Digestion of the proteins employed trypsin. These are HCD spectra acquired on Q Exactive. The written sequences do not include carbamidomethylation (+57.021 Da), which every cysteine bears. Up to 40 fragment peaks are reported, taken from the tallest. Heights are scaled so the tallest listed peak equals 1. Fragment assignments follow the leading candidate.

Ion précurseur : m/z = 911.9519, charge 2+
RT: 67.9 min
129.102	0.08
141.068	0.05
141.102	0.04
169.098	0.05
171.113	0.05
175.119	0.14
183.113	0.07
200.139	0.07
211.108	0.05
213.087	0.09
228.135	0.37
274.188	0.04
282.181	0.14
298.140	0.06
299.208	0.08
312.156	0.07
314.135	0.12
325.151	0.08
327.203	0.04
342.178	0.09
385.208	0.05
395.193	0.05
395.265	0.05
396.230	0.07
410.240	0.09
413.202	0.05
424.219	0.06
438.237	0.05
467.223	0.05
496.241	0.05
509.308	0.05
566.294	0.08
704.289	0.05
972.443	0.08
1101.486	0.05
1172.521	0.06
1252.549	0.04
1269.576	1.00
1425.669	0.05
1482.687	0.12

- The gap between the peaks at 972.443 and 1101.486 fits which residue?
  The residue matching the gap of 129.043 is glutamate (E), residue mass 129.043.

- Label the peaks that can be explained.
  - y1, 175.119
- y3, 467.223
- y4, 566.294
- y7, 972.443
- y8, 1101.486
- y9, 1172.521
- y10, 1269.576
- y12, 1425.669
- y13, 1482.687
- b2, 228.135
- y10-NH3, 1252.549
- b2-NH3, 211.108
- b5-NH3, 438.237
- a2, 200.139
- internal PA-CO, 141.102
- internal PA, 169.098
- internal LG, 171.113
- internal PAE, 298.140
- internal LGGV, 327.203
- internal NLGG, 342.178
- internal PAENYE, 704.289

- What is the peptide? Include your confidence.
  - LNLGGVPAENYEVYER | 99%

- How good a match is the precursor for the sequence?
  The m/z should be 911.9521 in theory, so the error is -0.3 ppm.